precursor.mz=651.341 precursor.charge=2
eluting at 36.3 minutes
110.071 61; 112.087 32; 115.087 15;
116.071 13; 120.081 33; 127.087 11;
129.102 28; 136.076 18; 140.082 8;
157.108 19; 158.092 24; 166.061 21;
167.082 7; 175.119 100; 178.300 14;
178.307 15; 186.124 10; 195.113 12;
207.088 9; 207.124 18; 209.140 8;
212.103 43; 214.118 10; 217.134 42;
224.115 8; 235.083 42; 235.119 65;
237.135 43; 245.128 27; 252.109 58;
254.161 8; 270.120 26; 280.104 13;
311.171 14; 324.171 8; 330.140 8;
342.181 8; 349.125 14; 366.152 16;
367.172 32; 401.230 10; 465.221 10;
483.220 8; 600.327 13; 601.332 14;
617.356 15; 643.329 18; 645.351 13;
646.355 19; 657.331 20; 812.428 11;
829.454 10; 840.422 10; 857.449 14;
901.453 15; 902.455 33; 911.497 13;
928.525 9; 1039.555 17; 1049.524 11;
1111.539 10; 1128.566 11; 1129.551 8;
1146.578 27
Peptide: RPFPFPNVGDR [0.90]
PTMs: none; Molecular formula: C60H88N18O15; Share of listed intensity explained: 28%; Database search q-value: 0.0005; Taxon: Scylla paramamosain; Neutral mass: 1300.667 Da
Interpreted peaks: 112.087 [immonium R-NH3], 120.081 [immonium F], 157.108 [y_1-H2O], 158.092 [y_1-NH3], 175.119 [y_1], 237.135 [b_2-NH3], 254.161 [b_2], 311.171 [internal-PNV], 330.140 [y_3-NH3], 342.181 [internal-PFP], 401.230 [b_3], 483.220 [internal-PNVGD], 617.356 [a_5], 645.351 [b_5], 657.331 [y_6], 901.453 [y_8]

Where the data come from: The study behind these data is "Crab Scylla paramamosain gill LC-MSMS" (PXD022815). Taxonomy: Scylla paramamosain. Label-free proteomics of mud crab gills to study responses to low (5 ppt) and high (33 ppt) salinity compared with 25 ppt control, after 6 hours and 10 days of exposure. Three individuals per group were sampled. Protein digestion was performed with trypsin. MS2 spectra: HCD, acquired on Orbitrap Fusion Lumos.